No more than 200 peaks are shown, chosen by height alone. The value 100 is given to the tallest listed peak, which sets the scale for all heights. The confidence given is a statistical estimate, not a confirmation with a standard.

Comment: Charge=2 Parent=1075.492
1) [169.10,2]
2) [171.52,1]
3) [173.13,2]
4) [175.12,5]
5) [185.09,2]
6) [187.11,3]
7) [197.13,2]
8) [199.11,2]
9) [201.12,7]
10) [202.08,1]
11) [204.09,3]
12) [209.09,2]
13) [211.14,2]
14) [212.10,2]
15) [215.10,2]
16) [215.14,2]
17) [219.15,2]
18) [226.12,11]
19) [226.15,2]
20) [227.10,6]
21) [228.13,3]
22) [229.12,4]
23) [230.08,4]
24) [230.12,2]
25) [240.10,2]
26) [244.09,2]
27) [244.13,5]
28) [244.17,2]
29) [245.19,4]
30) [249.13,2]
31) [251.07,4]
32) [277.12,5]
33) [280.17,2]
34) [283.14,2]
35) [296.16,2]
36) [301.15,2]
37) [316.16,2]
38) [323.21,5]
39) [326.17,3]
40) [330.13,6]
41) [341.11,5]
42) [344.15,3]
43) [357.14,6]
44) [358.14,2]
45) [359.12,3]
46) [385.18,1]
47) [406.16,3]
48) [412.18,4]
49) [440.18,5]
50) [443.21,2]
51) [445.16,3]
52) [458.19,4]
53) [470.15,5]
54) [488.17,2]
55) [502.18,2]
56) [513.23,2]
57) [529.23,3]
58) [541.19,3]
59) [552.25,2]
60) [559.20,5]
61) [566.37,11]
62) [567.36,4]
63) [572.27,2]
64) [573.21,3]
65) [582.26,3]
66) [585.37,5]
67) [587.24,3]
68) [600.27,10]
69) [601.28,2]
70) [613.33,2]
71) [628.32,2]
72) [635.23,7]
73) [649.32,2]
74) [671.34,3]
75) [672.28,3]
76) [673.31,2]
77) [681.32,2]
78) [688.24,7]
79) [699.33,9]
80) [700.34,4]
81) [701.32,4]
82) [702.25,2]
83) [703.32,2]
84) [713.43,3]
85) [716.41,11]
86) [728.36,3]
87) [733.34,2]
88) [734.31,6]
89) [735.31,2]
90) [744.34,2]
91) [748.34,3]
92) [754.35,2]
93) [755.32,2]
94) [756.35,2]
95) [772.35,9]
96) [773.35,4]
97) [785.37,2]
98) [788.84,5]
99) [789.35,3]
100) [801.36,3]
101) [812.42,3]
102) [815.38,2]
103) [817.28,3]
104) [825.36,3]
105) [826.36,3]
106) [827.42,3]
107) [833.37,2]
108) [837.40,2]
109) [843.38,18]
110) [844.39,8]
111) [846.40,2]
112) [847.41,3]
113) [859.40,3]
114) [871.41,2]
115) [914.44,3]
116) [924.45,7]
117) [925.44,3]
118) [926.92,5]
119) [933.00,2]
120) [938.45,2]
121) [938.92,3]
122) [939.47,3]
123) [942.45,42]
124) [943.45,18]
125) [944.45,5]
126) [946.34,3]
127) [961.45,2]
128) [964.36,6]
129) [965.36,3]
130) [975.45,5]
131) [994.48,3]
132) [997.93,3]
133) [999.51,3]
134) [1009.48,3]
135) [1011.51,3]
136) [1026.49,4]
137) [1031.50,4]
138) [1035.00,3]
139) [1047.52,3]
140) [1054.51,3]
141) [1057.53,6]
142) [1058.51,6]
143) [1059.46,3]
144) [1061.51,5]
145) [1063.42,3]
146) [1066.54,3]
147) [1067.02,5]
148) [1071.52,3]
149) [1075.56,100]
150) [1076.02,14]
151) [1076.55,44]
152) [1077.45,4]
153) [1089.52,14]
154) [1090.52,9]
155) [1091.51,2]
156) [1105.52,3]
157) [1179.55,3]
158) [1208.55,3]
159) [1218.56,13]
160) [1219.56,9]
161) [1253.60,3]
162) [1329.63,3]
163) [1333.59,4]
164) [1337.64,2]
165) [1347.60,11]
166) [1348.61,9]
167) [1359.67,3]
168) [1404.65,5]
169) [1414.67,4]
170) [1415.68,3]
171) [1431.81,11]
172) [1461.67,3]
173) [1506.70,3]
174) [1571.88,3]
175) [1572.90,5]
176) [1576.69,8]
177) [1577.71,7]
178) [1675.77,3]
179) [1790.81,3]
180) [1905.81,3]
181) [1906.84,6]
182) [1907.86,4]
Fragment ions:
- y_2 +LL, 245.19
- y_11, 1208.55
- y_19, 1906.84
- b_2 +DK, 244.13
- b_6, 600.27
- b_7 +T, 701.32
- b_8 +A, 772.35
- b_9 +A, 843.38
- b_10 +V, 942.45
- b_11 +F, 1089.52
- b_12 +E, 1218.56
- b_13 +E, 1347.60
- b_14 +G, 1404.65
- b_15 +G, 1461.67
- b_16 +D, 1576.69
- b_16(2+), 788.84
- b_17 +V, 1675.77
- b_18 +D, 1790.81
- b_19 +D, 1905.81
- y_6-18, 671.34
- y_7-18, 728.36
- y_8-18, 785.37
- y_20-17(2+), 1009.48
- b_2-18, 226.12
- b_2-17, 227.10
- b_6-18, 582.26
- b_8-18, 754.35
- b_8-17, 755.32
- b_9-18, 825.36
- b_10-18, 924.45
- b_10-17, 925.44
- b_11-18, 1071.52
- internal-GGD, 230.08
- internal-EGG, 244.09
- internal-DVD, 330.13
- internal-DDL, 344.15
- internal-PSGD, 357.14
- internal-EGGD, 359.12
- internal-FEE, 406.16
- internal-VDDL, 443.21
- internal-DVDD, 445.16
- internal-PSGDT, 458.19
- internal-PSGDTA, 529.23
- b_9-18 13C, 826.36
- b_9 13C, 844.39
- b_10 13C, 943.45
- b_10 13C2, 944.45
- b_11 13C, 1090.52
- b_12 13C, 1219.56
- b_13 13C, 1348.61
- y_19 13C, 1907.86
Peptide: DKPSGDTAAVFEEGGDVDDLL
Confidence: confident
Modifications: none
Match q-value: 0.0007
Protein match: X-ray repair cross-complementing protein 5 (XRCC5, P13010)
Taxon: Homo sapiens

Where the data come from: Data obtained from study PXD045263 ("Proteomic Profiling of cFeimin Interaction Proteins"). Derived from Homo sapiens. enzyme=trypsin. Spectra were acquired by HCD fragmentation; the instrument was Orbitrap Fusion.